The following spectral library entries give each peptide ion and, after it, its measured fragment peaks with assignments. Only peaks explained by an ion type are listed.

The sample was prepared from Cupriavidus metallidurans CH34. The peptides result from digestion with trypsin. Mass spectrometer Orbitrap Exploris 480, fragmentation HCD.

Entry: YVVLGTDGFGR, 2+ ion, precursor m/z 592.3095
136.075 99 immonium Y
158.092 7 y1-NH3
175.119 40 y1
235.144 100 a2
263.139 80 b2
362.208 17 b3
436.230 43 y4
652.306 9 y6
691.319 6 y7-H2O
709.324 60 y7
822.408 56 y8
921.478 55 y9
Confidence in the match: high, 99%

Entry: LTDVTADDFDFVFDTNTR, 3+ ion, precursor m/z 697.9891
175.118 23 y1
187.144 8 a2
197.129 6 b2-H2O
215.139 12 b2
312.154 12 b3-H2O
330.167 16 b3
491.255 48 y4
606.285 40 y5
753.353 100 y6
813.365 7 b8-H2O
852.429 25 y7
999.488 13 y8
1093.478 9 b10
1114.523 9 y9
Confidence in the match: high, 99%

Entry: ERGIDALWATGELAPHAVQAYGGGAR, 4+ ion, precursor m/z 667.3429
201.123 54 int ID-CO
212.104 41 int ATG-H2O
228.134 28 int VQ
229.117 21 int ID
230.114 19 int ATG
235.118 33 int PH
306.155 21 int APH
417.228 24 y5
471.245 19 b8++
543.779 42 y11++
571.279 31 b5
592.303 57 y12++
642.320 34 b6
651.325 27 y7
755.403 100 b7
762.353 25 y8-NH3
777.400 24 y16++
779.377 27 y8
782.405 23 b15-NH3++
854.421 26 y18-H2O++
863.449 30 y18++
878.446 49 y9
935.489 23 b18-H2O++
941.482 46 b8
949.489 34 y10
1012.521 19 b9
1048.530 64 y21++
1183.601 70 y12
1202.584 25 b24-NH3++
Confidence in the match: high, 99%

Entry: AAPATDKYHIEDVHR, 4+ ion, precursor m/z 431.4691
156.593 19 y2++
169.097 49 int AP
173.093 10 int AT
175.119 59 y1
206.127 57 y3++
244.129 14 int DK
251.149 8 int HI
301.129 12 int YH
302.490 6 y7+++
312.178 58 y2
384.703 9 y6++
385.172 13 int PATD
395.949 30 y13++++
396.200 23 y13++++ isotope
411.246 50 y3
453.233 31 y7++
471.566 23 y11+++
495.243 18 y12+++
508.241 9 int TDKY
526.272 42 y4
527.600 21 y13+++
544.248 9 int DKYH
598.814 23 y9++
637.304 13 y5-H2O
655.314 100 y5
697.848 9 y11-H2O++
698.340 13 y11-NH3++
706.849 33 y11++
733.360 9 y12-H2O++
733.861 11 y12-NH3++
742.367 28 y12++
742.863 29 y12++ isotope
768.400 67 y6
905.456 59 y7
1068.517 24 y8
Confidence in the match: high, 99%

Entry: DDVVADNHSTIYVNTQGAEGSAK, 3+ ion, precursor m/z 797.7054
188.103 10 int NT-CO
198.086 8 int NT-H2O
203.067 16 a2
216.098 17 int NT
218.151 14 y2
230.112 8 int TQ
231.061 53 b2
235.144 21 int YV-CO
263.138 10 int YV
302.133 19 a3
305.184 11 y3
330.129 80 b3
362.204 45 y4
367.135 10 int DNH
429.198 14 b4
473.229 11 y5-H2O
491.243 29 y5
562.280 15 y6
619.303 100 y7
730.340 32 y8-NH3
747.368 36 y8
830.392 8 y9-H2O
848.405 47 y9
866.359 15 b8
944.440 16 y10-H2O
945.430 37 y10-NH3
953.392 15 b9
962.453 63 y10
973.456 15 y19-NH3++
1031.487 8 y20++
1036.431 32 b10-H2O
1044.508 18 y11-NH3
1054.434 42 b10
1061.531 23 y11
1139.528 9 a11
1149.514 43 b11-H2O
1167.524 56 b11
1207.562 10 y12-NH3
1224.591 21 y12
1330.589 40 b12
1429.644 9 b13
Confidence in the match: high, 99%